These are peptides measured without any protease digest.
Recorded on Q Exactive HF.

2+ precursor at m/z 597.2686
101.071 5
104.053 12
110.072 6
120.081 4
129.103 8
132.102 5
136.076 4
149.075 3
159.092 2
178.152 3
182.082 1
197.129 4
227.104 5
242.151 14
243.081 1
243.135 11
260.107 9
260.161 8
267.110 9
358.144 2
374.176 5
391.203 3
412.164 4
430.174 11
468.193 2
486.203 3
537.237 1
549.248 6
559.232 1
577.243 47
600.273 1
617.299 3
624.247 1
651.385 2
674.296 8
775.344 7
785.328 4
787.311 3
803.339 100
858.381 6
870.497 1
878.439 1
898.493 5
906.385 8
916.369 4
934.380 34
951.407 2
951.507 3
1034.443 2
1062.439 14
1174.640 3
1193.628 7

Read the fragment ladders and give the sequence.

From precursor m/z 597.2686 and charge 2+, the neutral mass comes to 1192.523 Da.

The y series goes from the C-terminus, and its starting value is water plus a proton (19.018):
y1 132.102: +113.084 = L/I
y2 260.161: +128.059 = Q
y3 391.203: +131.042 = M
y5 617.299: +226.096 = a gap that may be E + P (this step gives no order)
Delta mass, final y ion to intact peptide (MH+): 576.23 = a gap that this step does not resolve

b-ion ladder, read starting at the N-terminus, from a single proton (1.007):
b2 267.110: +266.103 = a gap that may be E + H (this step gives no order)
b3 430.174: +163.064 = Y
b4 577.243: +147.069 = F
b5 674.296: +97.053 = P
b6 803.339: +129.043 = E
b7 934.380: +131.041 = M
b8 1062.439: +128.059 = Q
(MH+ - H2O) less the final b ion: 113.08 = L/I

Reading, N- to C-terminus: <266.103>YFPEMQL (unresolved stretches are given as masses). L stands for leucine or isoleucine, which have the same mass.

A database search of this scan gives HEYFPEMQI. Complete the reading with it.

HE accounts for the 266.103 gap (calc. 266.102).
Peptide mass: 1192.522 Da (calculated).

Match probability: 99%
Peak labels:
* 101.071 = Q immonium
* 104.053 = M immonium
* 110.072 = H immonium
* 120.081 = F immonium
* 132.102 = y1+
* 136.076 = Y immonium
* 227.104 = int PE
* 242.151 = y2-H2O+
* 243.135 = y2-NH3+
* 260.107 = int MQ
* 260.161 = y2+
* 267.110 = b2+
* 358.144 = int PEM
* 374.176 = y3-NH3+
* 391.203 = y3+
* 412.164 = b3-H2O+
* 430.174 = b3+
* 486.203 = int PEMQ
* 537.237 = int EYFP
* 549.248 = a4+
* 559.232 = b4-H2O+
* 577.243 = b4+
* 600.273 = y5-NH3+
* 617.299 = y5+
* 674.296 = b5+
* 775.344 = a6+
* 785.328 = b6-H2O+
* 803.339 = b6+
* 906.385 = a7+
* 916.369 = b7-H2O+
* 934.380 = b7+
* 1034.443 = a8+
* 1062.439 = b8+